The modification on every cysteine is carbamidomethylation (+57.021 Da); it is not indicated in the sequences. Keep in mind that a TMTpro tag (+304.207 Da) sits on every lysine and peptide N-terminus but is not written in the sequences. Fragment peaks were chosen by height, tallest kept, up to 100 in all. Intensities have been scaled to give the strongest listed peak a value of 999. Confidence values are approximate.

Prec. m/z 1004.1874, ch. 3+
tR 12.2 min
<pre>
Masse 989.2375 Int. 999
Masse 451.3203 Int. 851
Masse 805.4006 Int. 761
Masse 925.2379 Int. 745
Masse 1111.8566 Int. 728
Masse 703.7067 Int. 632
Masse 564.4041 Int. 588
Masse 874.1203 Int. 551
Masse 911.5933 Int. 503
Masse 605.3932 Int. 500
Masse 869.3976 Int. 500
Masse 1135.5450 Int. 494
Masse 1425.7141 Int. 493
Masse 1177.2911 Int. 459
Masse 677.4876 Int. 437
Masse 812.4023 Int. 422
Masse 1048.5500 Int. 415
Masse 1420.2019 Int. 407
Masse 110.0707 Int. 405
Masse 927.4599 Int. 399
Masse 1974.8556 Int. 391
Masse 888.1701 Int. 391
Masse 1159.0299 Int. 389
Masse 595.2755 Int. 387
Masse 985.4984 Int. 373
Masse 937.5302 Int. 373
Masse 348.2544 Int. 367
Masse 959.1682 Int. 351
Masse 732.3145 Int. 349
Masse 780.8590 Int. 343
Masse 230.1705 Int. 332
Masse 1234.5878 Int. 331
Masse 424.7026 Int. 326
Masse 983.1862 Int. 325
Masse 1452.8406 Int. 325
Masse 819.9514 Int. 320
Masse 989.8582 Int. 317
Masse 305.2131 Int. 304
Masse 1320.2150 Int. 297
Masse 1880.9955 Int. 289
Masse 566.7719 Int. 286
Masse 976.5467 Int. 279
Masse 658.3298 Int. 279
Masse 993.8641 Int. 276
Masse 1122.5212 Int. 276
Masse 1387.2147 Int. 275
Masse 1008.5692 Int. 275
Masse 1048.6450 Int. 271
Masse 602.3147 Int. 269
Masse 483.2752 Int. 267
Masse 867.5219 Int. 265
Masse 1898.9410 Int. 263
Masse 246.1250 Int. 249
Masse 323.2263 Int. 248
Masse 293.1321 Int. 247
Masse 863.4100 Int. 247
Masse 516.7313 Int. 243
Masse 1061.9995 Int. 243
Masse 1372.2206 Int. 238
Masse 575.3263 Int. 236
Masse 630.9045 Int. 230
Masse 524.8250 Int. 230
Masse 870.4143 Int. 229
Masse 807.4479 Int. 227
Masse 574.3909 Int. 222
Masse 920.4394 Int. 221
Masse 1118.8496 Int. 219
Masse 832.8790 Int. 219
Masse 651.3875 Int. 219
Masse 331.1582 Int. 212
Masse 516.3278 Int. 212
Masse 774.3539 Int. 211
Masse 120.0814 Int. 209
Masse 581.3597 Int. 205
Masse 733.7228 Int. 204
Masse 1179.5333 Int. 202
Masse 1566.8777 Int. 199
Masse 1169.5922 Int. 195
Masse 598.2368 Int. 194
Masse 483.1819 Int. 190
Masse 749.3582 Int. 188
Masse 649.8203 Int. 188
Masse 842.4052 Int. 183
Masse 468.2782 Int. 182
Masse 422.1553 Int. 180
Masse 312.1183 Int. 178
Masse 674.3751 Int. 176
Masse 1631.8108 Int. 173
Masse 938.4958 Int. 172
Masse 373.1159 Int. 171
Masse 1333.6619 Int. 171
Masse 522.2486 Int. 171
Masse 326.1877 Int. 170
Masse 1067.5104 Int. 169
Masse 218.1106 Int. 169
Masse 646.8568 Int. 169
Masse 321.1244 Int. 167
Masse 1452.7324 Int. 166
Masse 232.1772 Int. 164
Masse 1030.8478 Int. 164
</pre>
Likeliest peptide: STM(+15.99)DNPTTTQYASLMHSFILK
Probability correct: 0.90
Molecular formula: C120[13C]14H214N28[15N]4O41S2
Mass error: -1.1 ppm
Matched intensity: 19%
Bond coverage: 8 of 20
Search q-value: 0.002
Protein match: Dynein light chain roadblock-type 1 (DYNLRB1, Q9NP97)
Position in protein: 32-52
Fragment assignments:
m/z 110.0707: H immonium
m/z 120.0814: F immonium
m/z 305.2131: cleaved tag
m/z 451.3203: y1
m/z 524.8250: y6^2
m/z 564.4041: y2
m/z 677.4876: y3
m/z 805.4006: b5-CH4SO
m/z 807.4479: y11^2
m/z 869.3976: b5
m/z 911.5933: y5
m/z 1048.6450: y6
m/z 1067.5104: b7
m/z 1159.0299: b18-NH3^2
m/z 1333.6619: b10-CH4SO

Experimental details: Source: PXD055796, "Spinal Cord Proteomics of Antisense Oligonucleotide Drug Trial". The sample originates from Homo sapiens. Recorded for this sample: run type: fraction series; material: spinal cord tissue; extract: high-pH reversed-phase peptide fraction; fraction: 24. The sample was digested using trypsin. The spectra come from Orbitrap Astral, and fragmentation was by HCD.